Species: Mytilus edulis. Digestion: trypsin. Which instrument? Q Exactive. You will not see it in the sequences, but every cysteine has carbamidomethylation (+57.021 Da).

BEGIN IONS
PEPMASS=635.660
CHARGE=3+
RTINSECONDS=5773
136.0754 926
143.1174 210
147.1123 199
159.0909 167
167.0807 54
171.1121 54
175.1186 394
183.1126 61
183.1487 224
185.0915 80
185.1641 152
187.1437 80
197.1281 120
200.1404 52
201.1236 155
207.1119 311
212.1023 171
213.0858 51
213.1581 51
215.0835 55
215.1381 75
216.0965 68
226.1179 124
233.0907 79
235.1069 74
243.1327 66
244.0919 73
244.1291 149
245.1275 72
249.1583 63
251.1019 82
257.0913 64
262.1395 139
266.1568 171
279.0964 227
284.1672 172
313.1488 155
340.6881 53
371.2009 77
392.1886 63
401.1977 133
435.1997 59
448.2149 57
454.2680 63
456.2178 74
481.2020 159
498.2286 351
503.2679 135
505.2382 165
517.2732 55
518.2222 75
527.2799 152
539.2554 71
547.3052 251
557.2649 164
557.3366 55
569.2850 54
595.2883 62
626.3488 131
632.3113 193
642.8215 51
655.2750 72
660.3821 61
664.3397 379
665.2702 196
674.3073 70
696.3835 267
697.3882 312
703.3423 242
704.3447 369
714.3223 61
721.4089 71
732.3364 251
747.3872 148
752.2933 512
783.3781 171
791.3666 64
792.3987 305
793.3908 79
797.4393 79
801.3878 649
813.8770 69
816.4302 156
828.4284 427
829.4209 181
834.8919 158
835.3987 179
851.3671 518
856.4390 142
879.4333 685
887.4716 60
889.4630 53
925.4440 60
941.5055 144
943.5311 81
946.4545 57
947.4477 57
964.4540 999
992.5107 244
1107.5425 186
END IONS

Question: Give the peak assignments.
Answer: y(1) (147.1123), y(2) (284.1672), y(4) (456.2178), y(5) (557.2649), y(6) (704.3447), y(7) (801.3878), y(7)^2 (401.1977), y(8) (964.4540), b(2) (244.1291), b(5) (527.2799), b(6) (626.3488), b(7) (697.3882), b(8) (828.4284), b(9) (941.5055), y(5)-H2O (539.2554), y(7)-H2O (783.3781), y(7)-H2O^2 (392.1886), y(8)-H2O (946.4545), b(2)-H2O (226.1179), b(7)-NH3^2 (340.6881), internal-PSVVA (454.2680), internal-PFTGD (518.2222), immonium Y (136.0754)

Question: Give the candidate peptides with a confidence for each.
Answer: KDPSVVAMIYPFTGDHK
P(correct): 99%

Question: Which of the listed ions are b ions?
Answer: b2, b5, b6, b7, b8 and b9.

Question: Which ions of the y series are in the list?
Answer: y1, y2, y4, y5, y6, y7 and y8.

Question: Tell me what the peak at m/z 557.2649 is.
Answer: m/z 557.2649 represents y(5), namely the last 5 residues (TGDHK), charge 1+.

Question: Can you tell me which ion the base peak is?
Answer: m/z 964.4540 corresponds to y(8), i.e. the last 8 residues (YPFTGDHK), charge 1+.